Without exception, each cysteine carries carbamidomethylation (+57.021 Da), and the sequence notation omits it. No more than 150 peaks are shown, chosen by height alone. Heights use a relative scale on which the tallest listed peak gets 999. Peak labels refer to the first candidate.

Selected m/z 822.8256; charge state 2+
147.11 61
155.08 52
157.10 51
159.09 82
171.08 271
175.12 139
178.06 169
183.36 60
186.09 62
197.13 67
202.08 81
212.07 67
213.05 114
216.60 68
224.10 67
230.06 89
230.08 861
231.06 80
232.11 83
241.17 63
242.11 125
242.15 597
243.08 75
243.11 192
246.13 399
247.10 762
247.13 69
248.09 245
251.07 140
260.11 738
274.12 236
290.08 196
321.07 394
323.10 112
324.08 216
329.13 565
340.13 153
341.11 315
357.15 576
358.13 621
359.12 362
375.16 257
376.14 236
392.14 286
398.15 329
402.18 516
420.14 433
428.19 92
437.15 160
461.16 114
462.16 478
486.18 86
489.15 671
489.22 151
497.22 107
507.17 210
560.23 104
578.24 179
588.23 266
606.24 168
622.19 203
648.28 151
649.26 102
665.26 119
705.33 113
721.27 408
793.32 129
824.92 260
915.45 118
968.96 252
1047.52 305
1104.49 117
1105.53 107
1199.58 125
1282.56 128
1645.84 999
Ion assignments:
- 230.08: y2-NH3
- 232.11: a2
- 247.10: y2
- 260.11: b2
- 357.15: y3-H2O
- 358.13: y3-NH3
- 375.16: y3
- 392.14: a3
- 402.18: internal CLQ
- 420.14: b3
- 437.15: internal FEC
- 462.16: internal CSVD
- 489.15: b4-H2O
- 507.17: b4
- 578.24: a5
- 588.23: b5-H2O
- 606.24: b5
- 648.28: y5
- 721.27: b6
ID: VCCSVDFECLQNN - 0.99
Modifications: only the fixed ones
Chemical formula: C65H101N19O25S3
Theoretical neutral mass: 1643.6378 Da
Precursor mass error: -0.7 ppm
Share of listed intensity explained: 43%
Cleavages seen: 8 of 12
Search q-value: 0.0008
From protein: Protein kinase C-binding protein NELL1 (NELL1, Q92832)
Residues: 798-810
Taxon: Homo sapiens
Measured neutral mass: 1643.637 Da
Order not shown by the fragments: V1-C2, F7-E8, C9-L10

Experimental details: The sample was taken from Homo sapiens. FFPE kidney sections on PEN slides, deparaffinized; glomeruli laser-microdissected; proteins extracted by heating at 98°C in Tris/zwittergent, reduced with TCEP, alkylated with iodoacetamide, digested with trypsin/LysC; label-free LC-MS/MS on Q Exactive. The sample: material: kidney glomeruli (laser-microdissected, FFPE biopsy); clinical group: membranous nephropathy. Protease used: trypsin. MS used: Q Exactive.